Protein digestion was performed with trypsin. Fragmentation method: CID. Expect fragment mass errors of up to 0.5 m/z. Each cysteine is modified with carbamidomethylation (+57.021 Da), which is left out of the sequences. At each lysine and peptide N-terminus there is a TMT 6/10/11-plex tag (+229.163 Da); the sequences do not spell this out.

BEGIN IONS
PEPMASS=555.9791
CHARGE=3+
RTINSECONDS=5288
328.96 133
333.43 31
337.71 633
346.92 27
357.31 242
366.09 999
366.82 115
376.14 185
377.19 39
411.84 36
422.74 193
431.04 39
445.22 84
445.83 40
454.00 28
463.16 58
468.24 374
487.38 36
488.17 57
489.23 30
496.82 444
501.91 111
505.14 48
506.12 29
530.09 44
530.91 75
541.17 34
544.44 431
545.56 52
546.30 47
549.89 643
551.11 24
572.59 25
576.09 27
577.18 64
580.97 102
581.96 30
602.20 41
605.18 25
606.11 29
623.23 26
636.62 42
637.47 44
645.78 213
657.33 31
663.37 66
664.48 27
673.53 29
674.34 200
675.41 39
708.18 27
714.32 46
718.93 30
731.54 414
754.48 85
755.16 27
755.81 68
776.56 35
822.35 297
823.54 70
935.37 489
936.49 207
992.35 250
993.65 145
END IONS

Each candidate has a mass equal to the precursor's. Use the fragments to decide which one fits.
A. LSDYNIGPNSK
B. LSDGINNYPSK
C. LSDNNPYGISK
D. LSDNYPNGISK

Answer: A
b and y ions that find a matching peak: 13 for A, 4 for B, 4 for C and 6 for D.

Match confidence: near certain
Peak annotations: y5++ = 366.09 | precursor-H2O+++ = 549.89 | y4++ = 337.71 | b6 = 935.37 | b7++ = 496.82 | b6++ = 468.24 | b5 = 822.35 | b7 = 992.35 | y5-H2O++ = 357.31 | b10++ = 645.78 | b6 isotope = 936.49 | y4 = 674.34 | y6++ = 422.74 | y1 = 376.14 | y2-H2O = 445.22 | b5 isotope = 823.54 | y3 = 577.18 | y2 = 463.16 | b9++ = 602.20 | y1 isotope = 377.19 | y4 isotope = 675.41 | y4-NH3 = 657.33